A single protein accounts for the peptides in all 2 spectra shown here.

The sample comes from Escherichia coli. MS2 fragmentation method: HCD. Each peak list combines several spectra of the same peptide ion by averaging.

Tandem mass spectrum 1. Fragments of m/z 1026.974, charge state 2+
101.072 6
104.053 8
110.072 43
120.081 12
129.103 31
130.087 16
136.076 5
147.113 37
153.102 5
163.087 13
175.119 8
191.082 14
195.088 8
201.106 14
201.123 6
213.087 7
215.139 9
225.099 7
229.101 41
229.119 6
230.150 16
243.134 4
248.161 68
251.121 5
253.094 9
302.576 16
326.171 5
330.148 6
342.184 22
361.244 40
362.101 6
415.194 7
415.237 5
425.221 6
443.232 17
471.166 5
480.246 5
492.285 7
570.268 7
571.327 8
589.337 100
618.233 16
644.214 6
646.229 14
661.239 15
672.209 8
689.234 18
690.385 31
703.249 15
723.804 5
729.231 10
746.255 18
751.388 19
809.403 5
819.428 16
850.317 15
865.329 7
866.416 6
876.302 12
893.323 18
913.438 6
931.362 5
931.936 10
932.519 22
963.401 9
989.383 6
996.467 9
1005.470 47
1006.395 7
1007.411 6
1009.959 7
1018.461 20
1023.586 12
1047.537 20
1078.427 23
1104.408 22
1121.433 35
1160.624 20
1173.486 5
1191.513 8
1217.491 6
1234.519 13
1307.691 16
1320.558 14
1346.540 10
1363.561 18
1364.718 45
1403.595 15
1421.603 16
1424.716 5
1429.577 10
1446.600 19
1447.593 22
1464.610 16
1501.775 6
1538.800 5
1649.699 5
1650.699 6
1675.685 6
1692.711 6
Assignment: [Carbamyl]-FMDDHGFLDIETPMLTK [confident, 99%]
Peak annotations:
104.053  imm(M)
110.072  imm(H)
120.081  imm(F)
129.103  y1-H2O+
130.087  y1-NH3+
147.113  y1+
163.087  a1+
191.082  b1+
195.088  internal HG
201.106  internal PM-CO
201.123  internal LD-CO
215.139  internal LT
225.099  internal DH-CO
229.101  internal PM
229.119  internal LD
230.150  y2-H2O+
243.134  internal IE
248.161  y2+
253.094  internal DH
330.148  internal TPM
342.184  internal PML
361.244  y3+
362.101  internal MDD
443.232  internal TPML
492.285  y4+
571.327  y5-H2O+
589.337  y5+
661.239  a5+
689.234  b5+
690.385  y6+
723.804  b12-H2O++
746.255  b6+
751.388  y13++
819.428  y7+
865.329  a7+
866.416  y15++
893.323  b7+
931.936  y16++
932.519  y8+
1018.461  parent-NH3++
1047.537  y9+
1121.433  b9+
1160.624  y10+
1234.519  b10+
1307.691  y11+
1363.561  b11+
1364.718  y12+
1446.600  b12-H2O+
1447.593  b12-H2O+ M+1
1464.610  b12+
1501.775  y13+
1692.711  b14+

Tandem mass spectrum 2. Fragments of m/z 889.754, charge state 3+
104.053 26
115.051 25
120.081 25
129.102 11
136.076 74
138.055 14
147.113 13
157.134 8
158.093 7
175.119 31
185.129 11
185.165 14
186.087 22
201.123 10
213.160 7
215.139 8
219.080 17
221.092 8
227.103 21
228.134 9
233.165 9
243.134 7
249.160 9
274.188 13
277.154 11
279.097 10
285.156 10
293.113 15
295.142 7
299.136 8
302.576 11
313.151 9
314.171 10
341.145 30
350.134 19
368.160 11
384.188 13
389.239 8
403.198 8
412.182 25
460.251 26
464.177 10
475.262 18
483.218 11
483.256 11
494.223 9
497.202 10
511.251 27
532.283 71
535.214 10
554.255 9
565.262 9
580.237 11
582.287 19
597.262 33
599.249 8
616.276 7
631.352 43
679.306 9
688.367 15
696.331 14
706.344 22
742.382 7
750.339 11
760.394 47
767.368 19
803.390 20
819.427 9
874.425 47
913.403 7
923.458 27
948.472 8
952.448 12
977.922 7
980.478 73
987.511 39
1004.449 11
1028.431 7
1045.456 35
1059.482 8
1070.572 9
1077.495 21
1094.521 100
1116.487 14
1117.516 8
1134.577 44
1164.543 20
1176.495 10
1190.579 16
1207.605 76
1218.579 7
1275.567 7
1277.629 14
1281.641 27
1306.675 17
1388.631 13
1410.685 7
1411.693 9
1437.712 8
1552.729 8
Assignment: [Carbamyl]-AAPENAVANAYDMVINGYEVGGGSVR [confident, 99%]
Peak annotations:
104.053  imm(M)
115.051  b1+
136.076  imm(Y)
158.093  a2+
175.119  y1+
185.165  internal VI-CO
186.087  b2+
213.160  internal VI
221.092  internal GY
227.103  internal PE
228.134  internal IN
274.188  y2+
279.097  internal YD
285.156  internal NAV
293.113  internal YE
341.145  internal PEN
350.134  internal AYD
384.188  a4+
412.182  b4+
464.177  internal NAYD
475.262  y5+
511.251  internal PENAV
532.283  y6+
580.237  b6-NH3+
582.287  internal PENAVA
597.262  b6+
631.352  y7+
679.306  b7-NH3+
696.331  b7+
742.382  y8-H2O+
750.339  b8-NH3+
760.394  y8+
767.368  b8+
923.458  y9+
952.448  b10+
980.478  y10+
1077.495  y11-NH3+
1094.521  y11+
1190.579  y12-NH3+
1207.605  y12+
1306.675  y13+
1437.712  y14+
1552.729  y15+

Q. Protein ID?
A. Aspartate--tRNA ligase (aspS, P21889).

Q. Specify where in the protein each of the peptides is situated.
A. FMDDHGFLDIETPMLTK (151-167), AAPENAVANAYDMVINGYEVGGGSVR (464-489).

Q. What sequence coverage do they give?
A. Covered residues: 43/590 (7%).